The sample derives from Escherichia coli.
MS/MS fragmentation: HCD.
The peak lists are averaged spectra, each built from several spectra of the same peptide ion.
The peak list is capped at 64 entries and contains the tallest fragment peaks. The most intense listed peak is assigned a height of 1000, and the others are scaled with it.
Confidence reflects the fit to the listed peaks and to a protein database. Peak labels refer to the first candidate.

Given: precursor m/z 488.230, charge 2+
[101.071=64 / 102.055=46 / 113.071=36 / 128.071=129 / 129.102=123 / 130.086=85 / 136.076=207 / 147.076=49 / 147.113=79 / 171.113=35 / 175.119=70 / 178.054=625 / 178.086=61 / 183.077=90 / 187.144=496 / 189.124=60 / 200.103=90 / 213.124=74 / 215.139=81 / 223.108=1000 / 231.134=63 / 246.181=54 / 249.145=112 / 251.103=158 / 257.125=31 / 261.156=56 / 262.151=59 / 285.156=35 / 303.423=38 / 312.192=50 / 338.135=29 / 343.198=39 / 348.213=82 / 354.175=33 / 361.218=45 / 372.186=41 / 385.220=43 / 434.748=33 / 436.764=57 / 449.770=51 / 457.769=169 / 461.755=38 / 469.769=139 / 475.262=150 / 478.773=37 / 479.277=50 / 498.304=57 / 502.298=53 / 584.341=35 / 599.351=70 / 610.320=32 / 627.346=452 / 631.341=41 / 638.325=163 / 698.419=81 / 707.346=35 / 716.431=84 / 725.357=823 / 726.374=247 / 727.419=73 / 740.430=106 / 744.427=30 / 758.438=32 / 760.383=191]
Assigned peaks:
immonium Y	136.076
y1	175.119
a2	223.108
b2	251.103
y2	262.151
b3	338.135
y6-H2O++	354.175
y3	361.218
y4	475.262
y5	638.325
y6-H2O	707.346
y6	725.357
Candidate sequences:
1. SYSYNVSR (near certain)
Modified residues: none | Formula: C42H62N12O15 | Monoisotopic mass: 974.4458 Da | Matched intensity: 36% | Bonds covered: 6 of 7